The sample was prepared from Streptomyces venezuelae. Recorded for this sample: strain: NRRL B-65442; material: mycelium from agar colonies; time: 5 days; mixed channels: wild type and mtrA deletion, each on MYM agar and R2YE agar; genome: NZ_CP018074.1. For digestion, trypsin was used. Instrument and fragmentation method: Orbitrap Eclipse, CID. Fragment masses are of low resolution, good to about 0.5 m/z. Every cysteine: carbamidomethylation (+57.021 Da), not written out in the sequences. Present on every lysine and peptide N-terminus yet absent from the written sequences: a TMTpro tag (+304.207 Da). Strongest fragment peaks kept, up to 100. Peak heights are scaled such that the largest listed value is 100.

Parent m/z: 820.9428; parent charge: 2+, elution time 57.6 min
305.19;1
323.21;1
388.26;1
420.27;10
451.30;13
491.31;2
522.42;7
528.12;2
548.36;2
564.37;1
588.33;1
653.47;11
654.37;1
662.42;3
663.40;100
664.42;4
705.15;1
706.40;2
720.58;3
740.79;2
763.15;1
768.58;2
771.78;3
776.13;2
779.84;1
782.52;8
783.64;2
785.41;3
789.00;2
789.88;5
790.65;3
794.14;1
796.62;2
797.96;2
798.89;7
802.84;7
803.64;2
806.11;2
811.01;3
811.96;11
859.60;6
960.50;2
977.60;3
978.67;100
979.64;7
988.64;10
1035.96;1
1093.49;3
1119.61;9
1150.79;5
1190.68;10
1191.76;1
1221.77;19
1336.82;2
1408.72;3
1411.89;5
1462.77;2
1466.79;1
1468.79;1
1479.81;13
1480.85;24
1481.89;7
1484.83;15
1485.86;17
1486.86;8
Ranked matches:
  DAGDPVEMAK	99%
Modified residues: only the fixed ones
Chemical formula: C58[13C]14H119N13[15N]4O23S
Mass error: -1.6 ppm
Cleavages seen: 8 of 9
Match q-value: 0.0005
Protein: Imidazole glycerol phosphate synthase subunit HisF (hisF, A0A5P2AYB3)
Residues: 29-38
Species: Streptomyces venezuelae
Observed mass: 1639.871 Da
Peaks accounted for:
663.40 b4
978.67 y6
1221.77 y9
451.30 y1
811.96 p-H2O 2+
653.47 y3
988.64 b7
1190.68 b9
420.27 b1
1119.61 b8
782.52 y4
522.42 y2
979.64 y6 13C
859.60 b6
1150.79 y8
664.42 b4 13C
491.31 b2
548.36 b3
783.64 y4 13C
654.37 y3 13C
1191.76 b9 13C